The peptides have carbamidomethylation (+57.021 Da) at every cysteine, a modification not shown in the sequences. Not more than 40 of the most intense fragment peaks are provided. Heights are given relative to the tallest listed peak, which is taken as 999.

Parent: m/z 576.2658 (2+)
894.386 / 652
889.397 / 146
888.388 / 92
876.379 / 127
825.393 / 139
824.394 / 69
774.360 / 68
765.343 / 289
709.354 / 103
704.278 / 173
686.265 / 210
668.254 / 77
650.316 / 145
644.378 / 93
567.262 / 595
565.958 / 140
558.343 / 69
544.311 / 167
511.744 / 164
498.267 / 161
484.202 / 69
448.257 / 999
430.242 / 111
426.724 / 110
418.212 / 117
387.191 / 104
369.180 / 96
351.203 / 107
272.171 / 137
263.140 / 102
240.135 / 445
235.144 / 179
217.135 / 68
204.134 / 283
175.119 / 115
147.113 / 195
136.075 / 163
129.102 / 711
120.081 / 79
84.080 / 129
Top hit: EKEDSDPFGK
P(correct): 0.99
Formula: C49H74N12O20
Monoisotopic mass: 1150.5142 Da
Precursor error: +2.4 ppm
Backbone bonds with an ion: 8 of 9
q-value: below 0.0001
Source protein: Eukaryotic translation initiation factor 3 subunit 7, putative (TGME49_317720, A0A125YUR1)
Protein positions: 435-444
Precursor neutral mass: 1150.517 Da
Residues the ladder does not order: S5-D6
Peak assignments:
894.386 / 652 <y8>
889.397 / 146 <?>
888.388 / 92 <?>
876.379 / 127 <y8-H2O>
825.393 / 139 <?>
824.394 / 69 <?>
774.360 / 68 <?>
765.343 / 289 <y7>
709.354 / 103 <?>
704.278 / 173 <b6>
686.265 / 210 <b6-H2O>
668.254 / 77 <?>
650.316 / 145 <y6>
644.378 / 93 <?>
567.262 / 595 <precursor-H2O++>
565.958 / 140 <?>
558.343 / 69 <?>
544.311 / 167 <?>
511.744 / 164 <y9++>
498.267 / 161 <?>
484.202 / 69 <b4-H2O>
448.257 / 999 <y4>
430.242 / 111 <?>
426.724 / 110 <?>
418.212 / 117 <?>
387.191 / 104 <b3>
369.180 / 96 <b3-H2O>
351.203 / 107 <y3>
272.171 / 137 <?>
263.140 / 102 <?>
240.135 / 445 <b2-H2O>
235.144 / 179 <?>
217.135 / 68 <?>
204.134 / 283 <y2>
175.119 / 115 <?>
147.113 / 195 <y1>
136.075 / 163 <?>
129.102 / 711 <y1-H2O>
120.081 / 79 <imm F>
84.080 / 129 <imm K-NH3>

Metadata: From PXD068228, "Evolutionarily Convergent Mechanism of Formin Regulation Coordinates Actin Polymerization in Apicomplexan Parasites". Material from Toxoplasma gondii ME49 was analysed. Digest: trypsin. MS/MS acquired on Orbitrap Eclipse.